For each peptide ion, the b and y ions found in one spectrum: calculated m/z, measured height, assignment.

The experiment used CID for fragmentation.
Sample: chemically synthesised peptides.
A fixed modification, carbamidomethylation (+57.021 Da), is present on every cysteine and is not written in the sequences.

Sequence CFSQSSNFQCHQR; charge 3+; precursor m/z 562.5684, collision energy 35
BEGIN PEAKS
175.119 [1] = y1
220.622 [2] = y3++
300.637 [9] = y4++
303.178 [17] = y2
308.106 [99] = b2
395.138 [51] = b3
438.201 [19] = y6++
440.236 [15] = y3
495.222 [18] = y7++
523.197 [13] = b4
538.738 [102] = y8++
582.254 [151] = y9++
600.267 [23] = y4
610.229 [8] = b5
646.283 [82] = y10++
689.799 [1000] = y11++
692.264 [11] = b11++
697.261 [1] = b6
728.326 [22] = y5
763.334 [71] = y12++
811.304 [7] = b7
875.394 [9] = y6
958.372 [2] = b8
989.437 [5] = y7
1076.469 [3] = y8
1086.431 [1] = b9
1163.501 [3] = y9
1246.462 [1] = b10
END PEAKS

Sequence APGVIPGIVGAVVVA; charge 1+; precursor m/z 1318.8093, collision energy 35
BEGIN PEAKS
438.271 [23] = b5
515.319 [3] = y6
535.324 [7] = b6
592.345 [23] = b7
614.387 [14] = y7
705.429 [91] = b8
727.471 [2] = y8
784.493 [2] = y9
804.498 [185] = b9
861.519 [66] = b10
881.545 [556] = y10
932.556 [236] = b11
994.630 [60] = y11
1031.625 [776] = b12
1093.698 [7] = y12
1130.693 [860] = b13
1150.719 [52] = y13
1229.762 [1000] = b14
1247.772 [51] = y14
END PEAKS

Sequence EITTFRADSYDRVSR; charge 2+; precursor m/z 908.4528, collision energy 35
BEGIN PEAKS
344.182 [32] = b3
361.219 [119] = y3
410.222 [36] = b7++
445.229 [41] = b4
499.239 [126] = y8++
517.320 [330] = y4
592.298 [68] = b5
632.347 [23] = y5
650.296 [33] = b11++
728.347 [76] = b12++
736.866 [47] = y12++
748.399 [101] = b6
777.881 [148] = b13++
787.390 [27] = y13++
795.411 [53] = y6
819.436 [122] = b7
821.397 [904] = b14++
882.443 [659] = y7
934.463 [1000] = b8
1021.495 [7] = b9
1068.507 [13] = y9
1184.558 [42] = b10
1299.585 [508] = b11
1371.676 [10] = y11
1641.787 [101] = b14
END PEAKS

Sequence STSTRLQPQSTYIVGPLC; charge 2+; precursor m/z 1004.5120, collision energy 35
BEGIN PEAKS
292.133 [13] = y2
377.167 [3] = b4
389.185 [155] = y3
446.207 [624] = y4
500.265 [3] = b9++
533.268 [34] = b5
545.275 [285] = y5
594.304 [6] = b11++
646.352 [47] = b6
658.359 [154] = y6
675.836 [11] = b12++
732.378 [34] = b13++
774.410 [782] = b7
781.912 [66] = b14++
810.423 [60] = b15++
816.432 [17] = y14++
821.423 [110] = y7
858.949 [42] = b16++
866.956 [22] = y15++
871.463 [32] = b8
910.472 [44] = y16++
915.491 [299] = b17++
922.470 [60] = y8
999.522 [8] = b9
1009.502 [4] = y9
1086.554 [73] = b10
1137.561 [8] = y10
1187.601 [141] = b11
1234.614 [609] = y11
1350.665 [206] = b12
1362.672 [38] = y12
1463.749 [464] = b13
1475.756 [26] = y13
1562.817 [1000] = b14
1619.839 [194] = b15
1631.857 [6] = y14
1716.891 [1] = b16
1732.905 [2] = y15
1829.976 [6] = b17
END PEAKS

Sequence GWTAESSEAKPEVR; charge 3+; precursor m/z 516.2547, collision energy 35
BEGIN PEAKS
175.119 [11] = y1
202.119 [2] = y3++
244.108 [154] = b2
250.645 [10] = y4++
274.187 [69] = y2
314.692 [7] = y5++
345.156 [47] = b3
350.211 [69] = y6++
403.230 [98] = y3
414.732 [22] = y7++
416.193 [45] = b4
458.248 [135] = y8++
500.283 [48] = y4
501.764 [37] = y9++
524.241 [8] = b10++
545.235 [11] = b5
566.286 [87] = y10++
572.767 [203] = b11++
601.804 [265] = y11++
628.378 [109] = y5
632.267 [11] = b6
637.288 [9] = b12++
652.328 [1000] = y12++
686.823 [200] = b13++
699.415 [5] = y6
719.299 [1] = b7
745.368 [5] = y13++
828.457 [3] = y7
848.342 [12] = b8
919.379 [3] = b9
1002.521 [2] = y9
1047.474 [2] = b10
END PEAKS